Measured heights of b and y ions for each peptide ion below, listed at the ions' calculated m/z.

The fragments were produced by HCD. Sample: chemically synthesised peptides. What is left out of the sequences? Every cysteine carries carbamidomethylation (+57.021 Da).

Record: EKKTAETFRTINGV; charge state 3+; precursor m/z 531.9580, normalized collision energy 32
118.0863 : 679 y1
175.1077 : 999 y2
258.1448 : 60 b2
289.1506 : 120 y3
386.2398 : 110 b3
546.2958 : 120 b9^2+
558.3246 : 100 b5
596.8196 : 230 b10^2+
653.3617 : 669 b11^2+
659.3835 : 140 y6
668.8646 : 70 y12^2+
687.3672 : 110 b6
710.3832 : 639 b12^2+
738.8939 : 729 b13^2+
788.4149 : 50 b7
806.4519 : 210 y7
907.4996 : 170 y8

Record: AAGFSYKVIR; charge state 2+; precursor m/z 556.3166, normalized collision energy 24
143.0815 : 140 b2
175.1190 : 120 y1
200.1030 : 140 b3
288.2030 : 50 y2
347.1714 : 70 b4
383.2345 : 50 y6^2+
387.2714 : 60 y3
456.7687 : 220 y7^2+
485.2794 : 999 y8^2+
515.3664 : 150 y4
520.7980 : 509 y9^2+
678.4297 : 170 y5
765.4617 : 549 y6
824.4301 : 50 b8
912.5302 : 50 y7
937.5142 : 130 b9
969.5516 : 340 y8

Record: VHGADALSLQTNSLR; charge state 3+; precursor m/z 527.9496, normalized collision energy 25
175.1190 : 70 y1
237.1346 : 90 b2
288.2030 : 50 y2
295.6665 : 40 y5^2+
332.6743 : 50 b7^2+
359.6957 : 120 y6^2+
375.2350 : 100 y3
376.1903 : 150 b8^2+
416.2378 : 110 y7^2+
432.7323 : 50 b9^2+
459.7538 : 30 y8^2+
480.2201 : 30 b5
489.2780 : 300 y4
496.7616 : 30 b10^2+
547.2855 : 70 b11^2+
551.2573 : 380 b6
590.3256 : 999 y5
664.3413 : 460 b7
718.3842 : 909 y6
751.3734 : 589 b8
831.4683 : 150 y7
864.4574 : 130 b9
918.5003 : 160 y8
992.5160 : 40 b10

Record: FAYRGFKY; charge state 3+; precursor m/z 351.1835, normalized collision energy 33
182.0812 : 969 y1
219.1128 : 70 b2
310.1761 : 170 y2
335.6872 : 100 y5^2+
417.2189 : 130 y6^2+
452.7374 : 200 y7^2+
514.2660 : 40 y4
595.2987 : 999 b5
670.3671 : 330 y5
833.4304 : 100 y6

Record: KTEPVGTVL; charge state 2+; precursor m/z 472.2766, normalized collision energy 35
132.1019 : 999 y1
230.1499 : 50 b2
231.1703 : 370 y2
278.1605 : 60 b5^2+
357.1951 : 20 b7^2+
359.1925 : 170 b3
456.2453 : 130 b4
555.3137 : 240 b5
612.3351 : 280 b6
713.3828 : 679 b7
812.4512 : 260 b8